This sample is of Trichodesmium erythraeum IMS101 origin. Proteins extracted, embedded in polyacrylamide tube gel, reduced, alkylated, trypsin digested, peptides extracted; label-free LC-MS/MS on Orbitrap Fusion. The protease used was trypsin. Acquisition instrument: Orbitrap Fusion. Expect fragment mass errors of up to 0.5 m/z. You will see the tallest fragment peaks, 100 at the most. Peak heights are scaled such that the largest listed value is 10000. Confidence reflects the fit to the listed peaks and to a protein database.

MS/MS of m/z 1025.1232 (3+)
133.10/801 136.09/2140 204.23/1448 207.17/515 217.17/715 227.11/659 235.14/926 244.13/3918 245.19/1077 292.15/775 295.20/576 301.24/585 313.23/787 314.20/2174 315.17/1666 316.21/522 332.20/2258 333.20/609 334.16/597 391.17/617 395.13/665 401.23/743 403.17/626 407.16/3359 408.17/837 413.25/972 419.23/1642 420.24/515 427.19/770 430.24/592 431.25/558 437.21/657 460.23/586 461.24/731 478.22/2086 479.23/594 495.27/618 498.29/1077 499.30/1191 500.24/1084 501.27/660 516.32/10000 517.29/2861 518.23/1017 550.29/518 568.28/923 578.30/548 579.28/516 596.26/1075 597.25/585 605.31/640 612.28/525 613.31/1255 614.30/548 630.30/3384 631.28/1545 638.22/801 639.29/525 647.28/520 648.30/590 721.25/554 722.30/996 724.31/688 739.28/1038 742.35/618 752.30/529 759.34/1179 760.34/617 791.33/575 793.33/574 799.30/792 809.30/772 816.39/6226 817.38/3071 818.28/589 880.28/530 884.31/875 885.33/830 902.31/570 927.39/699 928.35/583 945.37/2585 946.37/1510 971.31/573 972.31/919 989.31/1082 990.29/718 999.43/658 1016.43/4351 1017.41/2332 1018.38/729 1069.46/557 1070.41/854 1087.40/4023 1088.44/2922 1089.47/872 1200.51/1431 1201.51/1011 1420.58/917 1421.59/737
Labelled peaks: {"204.23": "y2", "332.20": "y3", "419.23": "y4", "516.32": "y5", "630.30": "y6", "759.34": "y7", "816.39": "y8", "945.37": "y9", "1016.43": "y10", "1087.40": "y11", "1200.51": "y12", "1420.58": "y14", "244.13": "b2", "407.16": "b3", "478.22": "b4", "638.22": "b5", "739.28": "b6", "902.31": "b7", "989.31": "b8", "314.20": "y3-H2O", "401.23": "y4-H2O", "498.29": "y5-H2O", "499.30": "y5-NH3", "612.28": "y6-H2O", "613.31": "y6-NH3", "742.35": "y7-NH3", "927.39": "y9-H2O", "999.43": "y10-NH3", "1070.41": "y11-NH3", "227.11": "b2-NH3", "460.23": "b4-H2O", "461.24": "b4-NH3", "721.25": "b6-H2O", "722.30": "b6-NH3", "884.31": "b7-H2O", "971.31": "b8-H2O", "972.31": "b8-NH3", "136.09": "immonium Y", "408.17": "b3 iso1", "420.24": "y4 iso1", "479.23": "b4 iso1", "517.29": "y5 iso1", "614.30": "y6-NH3 iso1", "631.28": "y6 iso1", "760.34": "y7 iso1", "817.38": "y8 iso1", "946.37": "y9 iso1", "990.29": "b8 iso1", "1017.41": "y10 iso1", "1088.44": "y11 iso1", "1201.51": "y12 iso1", "1421.59": "y14 iso1"}
Best candidate: DQYAC(cam)TYSPFSVSFGYLAAEGENPSQGK
Est. probability: 99%
Competing matches: n/a
Modified residues: carbamidomethylation on C5
Molecular formula: C136H193N33O47S
Theoretical neutral mass: 3072.3447 Da
Cleavages seen: 19 of 27
Protein match: Carbohydrate-selective porin OprB (Tery_1234, Q116J0)
Protein positions: 393-420
Protein's organism: Trichodesmium erythraeum
Stretches of unproven order: D1-Q2, P9-F14, G15-Y16, G27-K28